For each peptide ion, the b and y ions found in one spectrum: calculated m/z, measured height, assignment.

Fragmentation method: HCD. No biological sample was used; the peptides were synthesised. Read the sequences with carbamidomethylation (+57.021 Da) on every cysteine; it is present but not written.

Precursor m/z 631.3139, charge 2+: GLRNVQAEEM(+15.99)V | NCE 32
(118.09 4) y1
(171.11 1) b2
(265.12 50) y2
(327.21 10) b3
(334.70 4) b6(2+)
(370.21 8) b7(2+)
(394.16 10) y3
(434.74 12) b8(2+)
(441.26 10) b4
(499.26 8) b9(2+)
(540.33 25) b5
(594.24 4) y5
(668.38 87) b6
(739.42 53) b7
(868.46 99) b8
(997.51 100) b9
(1144.54 10) b10

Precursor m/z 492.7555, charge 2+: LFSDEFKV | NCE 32
(118.09 6) y1
(246.18 41) y2
(261.16 21) b2
(393.25 24) y3
(436.21 2) y7(2+)
(522.29 10) y4
(592.26 2) b5
(637.32 11) y5
(724.35 100) y6
(871.42 44) y7

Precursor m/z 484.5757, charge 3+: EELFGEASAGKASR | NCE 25
(259.09 10) b2
(333.19 2) y3
(338.69 4) y7(2+)
(372.18 2) b3
(374.21 12) y8(2+)
(438.73 6) y9(2+)
(467.24 100) y10(2+)
(518.30 5) y5
(540.78 69) y11(2+)
(589.34 3) y6
(597.32 25) y12(2+)
(661.84 2) y13(2+)
(676.37 5) y7
(747.41 4) y8
(933.47 3) y10

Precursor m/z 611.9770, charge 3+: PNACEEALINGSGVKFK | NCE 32
(147.11 11) y1
(212.10 18) b2
(283.14 12) b3
(294.18 13) y2
(361.71 8) y7(2+)
(418.73 15) y8(2+)
(422.28 18) y3
(443.17 11) b4
(475.28 7) y9(2+)
(521.34 2) y4
(531.82 1) y10(2+)
(567.34 1) y11(2+)
(572.21 15) b5
(578.37 18) y5
(631.86 2) y12(2+)
(665.40 14) y6
(696.38 4) y13(2+)
(701.26 36) b6
(722.42 49) y7
(772.29 82) b7
(776.40 5) y14(2+)
(811.91 8) y15(2+)
(836.46 100) y8
(868.94 7) y16(2+)
(885.38 43) b8
(949.55 28) y9
(998.46 4) b9
(1062.63 6) y10
(1133.67 2) y11
(1262.71 1) y12

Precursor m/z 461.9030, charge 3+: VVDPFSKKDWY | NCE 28
(182.08 3) y1
(199.14 8) b2
(314.17 2) b3
(368.16 2) y2
(487.24 4) y7(2+)
(535.77 100) y8(2+)
(593.28 50) y9(2+)
(611.28 2) y4
(642.82 34) y10(2+)
(645.32 2) b6
(739.38 2) y5
(826.41 8) y6
(973.48 4) y7
(1070.53 3) y8

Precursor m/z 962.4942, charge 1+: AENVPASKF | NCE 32
(201.09 15) b2
(294.18 10) y2
(315.13 54) b3
(381.21 13) y3
(414.20 13) b4
(452.25 5) y4
(511.25 3) b5
(549.30 100) y5
(648.37 3) y6
(669.32 2) b7
(762.41 3) y7

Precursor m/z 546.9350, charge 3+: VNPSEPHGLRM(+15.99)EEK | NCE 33
(147.11 7) y1
(214.12 27) b2
(276.16 6) y2
(508.25 7) y8(2+)
(556.78 33) y9(2+)
(617.80 2) b11(2+)
(621.30 8) y10(2+)
(664.82 23) y11(2+)
(708.33 3) y5
(713.34 100) y12(2+)
(770.36 5) y13(2+)
(821.42 2) y6
(878.44 5) y7
(1015.50 2) y8
(1112.55 8) y9

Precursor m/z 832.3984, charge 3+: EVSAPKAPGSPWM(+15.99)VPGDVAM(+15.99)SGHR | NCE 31
(175.12 10) y1
(229.12 8) b2
(312.18 2) y2
(316.15 5) b3
(387.19 3) b4
(456.23 6) y4
(462.74 1) b10(2+)
(473.21 2) y9(2+)
(511.27 9) b11(2+)
(521.74 53) y10(2+)
(571.27 6) y11(2+)
(603.27 5) y5
(604.31 7) b12(2+)
(674.30 12) y6
(677.83 17) b13(2+)
(683.37 11) b7
(727.36 2) b14(2+)
(773.37 11) y7
(786.36 3) y14(2+)
(804.40 3) b16(2+)
(837.45 2) b9
(906.91 2) y17(2+)
(911.45 1) b18(2+)
(924.48 24) b10
(945.42 11) y9
(1021.53 1) b11
(1042.47 100) y10
(1055.00 3) y20(2+)
(1090.52 2) y21(2+)
(1141.54 13) y11
(1207.61 6) b12
(1288.58 4) y12
(1354.65 2) b13
(1453.71 4) b14

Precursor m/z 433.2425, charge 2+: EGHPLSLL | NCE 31
(132.10 100) y1
(245.19 12) y2
(311.15 2) b6(2+)
(324.13 69) b3
(421.18 7) b4
(534.27 18) b5
(621.30 45) b6
(734.38 22) b7

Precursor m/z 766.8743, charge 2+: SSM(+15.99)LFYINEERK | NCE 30
(147.11 3) y1
(303.21 7) y2
(322.11 43) b3
(432.26 10) y3
(435.19 21) b4
(549.78 4) y8(2+)
(561.30 4) y4
(582.26 16) b5
(606.32 9) y9(2+)
(675.34 41) y5
(679.84 21) y10(2+)
(723.36 4) y11(2+)
(745.32 3) b6
(788.43 46) y6
(951.49 100) y7
(1098.56 93) y8
(1211.64 36) y9

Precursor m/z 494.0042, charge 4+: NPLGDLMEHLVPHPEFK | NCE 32
(147.11 11) y1
(212.10 13) b2
(260.64 57) y4(2+)
(294.18 46) y2
(325.19 12) b3
(329.17 5) y5(2+)
(368.54 11) y9(3+)
(377.70 29) y6(2+)
(411.55 4) y10(3+)
(423.22 8) y3
(427.23 7) y7(2+)
(455.23 17) y11(3+)
(483.77 3) y8(2+)
(485.25 3) b13(3+)
(492.93 35) y12(3+)
(520.28 100) y4
(531.27 14) y13(3+)
(550.28 77) y14(3+)
(552.30 32) y9(2+)
(560.78 3) b10(2+)
(587.97 8) y15(3+)
(610.31 8) b11(2+)
(616.82 15) y10(2+)
(620.32 2) y16(3+)
(657.34 7) y5
(682.34 23) y11(2+)
(738.89 14) y12(2+)
(754.39 55) y6
(824.91 26) y14(2+)
(853.46 15) y7
(881.45 3) y15(2+)
(966.54 9) y8
(1103.60 3) y9

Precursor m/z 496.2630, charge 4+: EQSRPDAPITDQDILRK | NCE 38
(147.11 41) y1
(265.19 14) y4(2+)
(303.21 27) y2
(322.71 4) y5(2+)
(345.14 6) b3
(386.74 10) y6(2+)
(400.23 6) y10(3+)
(416.30 71) y3
(441.21 12) b8(2+)
(444.25 18) y7(2+)
(494.77 55) y8(2+)
(529.38 69) y4
(551.32 16) y9(2+)
(599.84 24) y10(2+)
(644.41 84) y5
(713.32 22) b6
(772.47 73) y6
(784.36 22) b7
(887.49 59) y7
(988.54 100) y8
(994.50 6) b9
(1101.63 18) y9
(1198.68 6) y10

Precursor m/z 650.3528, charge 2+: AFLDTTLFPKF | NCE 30
(166.09 3) y1
(219.11 80) b2
(294.18 15) y2
(332.20 9) b3
(391.23 100) y3
(447.22 5) b4
(538.30 36) y4
(651.39 10) y5
(752.43 12) y6
(853.48 27) y7
(968.51 60) y8
(1081.59 56) y9